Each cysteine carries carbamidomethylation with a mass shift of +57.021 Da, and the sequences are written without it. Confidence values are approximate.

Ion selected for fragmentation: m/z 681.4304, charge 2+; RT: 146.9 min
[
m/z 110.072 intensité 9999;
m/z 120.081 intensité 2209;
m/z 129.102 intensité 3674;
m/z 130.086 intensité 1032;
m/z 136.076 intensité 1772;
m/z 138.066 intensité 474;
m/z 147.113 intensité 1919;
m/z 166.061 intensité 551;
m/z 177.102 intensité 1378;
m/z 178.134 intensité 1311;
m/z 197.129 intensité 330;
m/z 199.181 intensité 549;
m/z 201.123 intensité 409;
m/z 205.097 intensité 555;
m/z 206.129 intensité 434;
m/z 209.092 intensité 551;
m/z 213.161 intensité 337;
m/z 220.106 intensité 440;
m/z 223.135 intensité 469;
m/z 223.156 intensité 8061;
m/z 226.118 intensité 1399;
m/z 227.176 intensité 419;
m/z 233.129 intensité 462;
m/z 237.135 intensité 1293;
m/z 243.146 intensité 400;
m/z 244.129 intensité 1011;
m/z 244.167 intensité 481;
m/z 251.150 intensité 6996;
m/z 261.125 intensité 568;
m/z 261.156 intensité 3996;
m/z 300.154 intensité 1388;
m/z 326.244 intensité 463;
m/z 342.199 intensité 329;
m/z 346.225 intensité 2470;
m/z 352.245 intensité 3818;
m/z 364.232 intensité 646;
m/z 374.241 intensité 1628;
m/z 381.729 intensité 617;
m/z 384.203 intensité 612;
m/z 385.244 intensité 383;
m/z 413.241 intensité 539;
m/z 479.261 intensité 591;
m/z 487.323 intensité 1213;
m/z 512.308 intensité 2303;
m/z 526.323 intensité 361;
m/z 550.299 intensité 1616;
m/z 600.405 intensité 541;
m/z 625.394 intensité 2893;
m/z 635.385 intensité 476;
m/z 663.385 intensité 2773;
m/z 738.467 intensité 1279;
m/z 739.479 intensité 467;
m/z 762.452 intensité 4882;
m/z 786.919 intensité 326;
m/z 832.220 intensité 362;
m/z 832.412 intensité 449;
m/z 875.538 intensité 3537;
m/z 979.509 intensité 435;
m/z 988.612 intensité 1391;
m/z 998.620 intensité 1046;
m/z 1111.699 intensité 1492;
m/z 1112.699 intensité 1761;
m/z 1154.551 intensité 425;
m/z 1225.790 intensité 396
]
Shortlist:
* QHLARRLLLNK	0.90
Calculated mass: 1360.8415 Da
Precursor mass error: +3.5 ppm
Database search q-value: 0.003
Source protein: CUL3 (MEDL_20679, A0A8S3RAM4)
Protein positions: 427-437
Observed mass: 1360.846 Da
Order not shown by the fragments: Q1-R6
Ion assignments:
110.072,H immonium
129.102,y1-H2O
130.086,y1-NH3
147.113,y1
243.146,y2-H2O
244.129,y2-NH3
261.156,y2
374.241,y3
381.729,b6++
487.323,y4
600.405,y5
739.479,y6-NH3
762.452,b6
875.538,b7
988.612,b8

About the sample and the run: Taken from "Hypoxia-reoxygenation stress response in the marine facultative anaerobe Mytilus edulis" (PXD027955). Sample species: Mytilus edulis. Sample conditions: material: digestive gland mitochondria; extract: phosphoprotein enrichment; treatment: hypoxia-reoxygenation (10 min anoxia, 15 min reoxygenation). Protease used: trypsin. Data acquired on Q Exactive.